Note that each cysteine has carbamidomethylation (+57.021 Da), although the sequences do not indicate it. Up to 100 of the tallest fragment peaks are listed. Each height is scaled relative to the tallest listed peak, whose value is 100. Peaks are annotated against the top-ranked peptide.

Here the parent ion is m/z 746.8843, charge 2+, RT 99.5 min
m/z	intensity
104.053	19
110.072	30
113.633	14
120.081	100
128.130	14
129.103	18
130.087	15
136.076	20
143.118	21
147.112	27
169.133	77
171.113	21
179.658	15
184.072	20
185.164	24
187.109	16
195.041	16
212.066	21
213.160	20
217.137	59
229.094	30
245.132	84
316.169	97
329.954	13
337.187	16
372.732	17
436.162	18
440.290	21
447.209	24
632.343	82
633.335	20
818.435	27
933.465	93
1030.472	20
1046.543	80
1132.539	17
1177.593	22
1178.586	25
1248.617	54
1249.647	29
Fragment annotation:
y1 +K	147.112
y6	632.343
y8 +SV	818.435
y9 +D	933.465
y10 +I	1046.543
y11 +M	1177.593
y12 +A	1248.617
b2 +LM	245.132
b3 +A	316.169
b4 +M	447.209
y1-H2O	129.103
y1-NH3	130.087
a2	217.137
int(SV)	187.109
imm. M	104.053
Best hit: LMAMIDSVGPMTVK, 0.99
PTMs: none
Chemical formula: C64H113N15O19S3
Calculated mass: 1491.7499 Da
Error: +2.8 ppm
Explained intensity: 53%
Protein match: Testis-expressed protein 101 (Tex101, Q9JMI7)
Protein's organism: Mus musculus
Order not fixed by the main ion series: L1-M2, S7-V8, G9-V13

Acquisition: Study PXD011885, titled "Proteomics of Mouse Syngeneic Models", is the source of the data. The biological material was derived from Mus musculus. The sample: strain: MC38; tumor type: colorectal cancer; extract: membrane-enriched fraction. The protein sample was treated with trypsin for digestion. Fragment spectra were generated by HCD and measured on Q Exactive.